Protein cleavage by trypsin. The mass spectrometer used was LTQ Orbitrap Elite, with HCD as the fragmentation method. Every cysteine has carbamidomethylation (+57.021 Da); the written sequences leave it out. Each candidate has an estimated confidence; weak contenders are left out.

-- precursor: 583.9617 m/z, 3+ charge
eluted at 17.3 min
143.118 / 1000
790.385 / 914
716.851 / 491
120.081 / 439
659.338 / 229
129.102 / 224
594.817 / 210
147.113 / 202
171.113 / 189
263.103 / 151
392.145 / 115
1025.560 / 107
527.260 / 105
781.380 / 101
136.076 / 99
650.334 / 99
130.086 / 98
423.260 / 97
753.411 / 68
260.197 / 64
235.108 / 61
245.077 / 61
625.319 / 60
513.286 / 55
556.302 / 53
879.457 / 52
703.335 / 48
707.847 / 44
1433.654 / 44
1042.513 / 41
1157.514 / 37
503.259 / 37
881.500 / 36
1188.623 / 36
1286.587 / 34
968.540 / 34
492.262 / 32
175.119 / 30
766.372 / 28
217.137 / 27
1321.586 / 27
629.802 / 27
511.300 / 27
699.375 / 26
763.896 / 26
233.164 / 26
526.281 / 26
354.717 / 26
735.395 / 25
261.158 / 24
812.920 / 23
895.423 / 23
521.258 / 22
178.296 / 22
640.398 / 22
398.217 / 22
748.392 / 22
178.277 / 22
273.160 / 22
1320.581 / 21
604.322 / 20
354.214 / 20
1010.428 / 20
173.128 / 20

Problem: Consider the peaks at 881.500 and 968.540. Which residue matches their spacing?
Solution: The step is 87.040; serine (S) has residue mass 87.032 and matches it.

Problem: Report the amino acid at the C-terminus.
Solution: That is lysine (K).

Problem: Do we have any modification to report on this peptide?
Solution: No modification to report.

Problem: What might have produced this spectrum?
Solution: {"GLFDEYGSKKSDYIK": "very strong, 99%"}

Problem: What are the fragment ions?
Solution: imm. F 120.081, y_1-H2O 129.102, y_1-NH3 130.086, imm. Y 136.076, a_2 143.118, y_1 147.113, b_2 171.113, int LF-CO 233.164, int FD-CO 235.108, int DE 245.077, y_2 260.197, int LF 261.158, int FD 263.103, int FDE 392.145, y_3 423.260, y_9++ 513.286, y_4-NH3 521.258, y_13+++ 527.260, y_10++ 594.817, y_5 625.319, y_11-H2O++ 650.334, y_11++ 659.338, y_12-H2O++ 707.847, y_12++ 716.851, y_6 753.411, y_13-H2O++ 781.380, y_13++ 790.385, y_7 881.500, y_8 968.540, y_9 1025.560, y_10 1188.623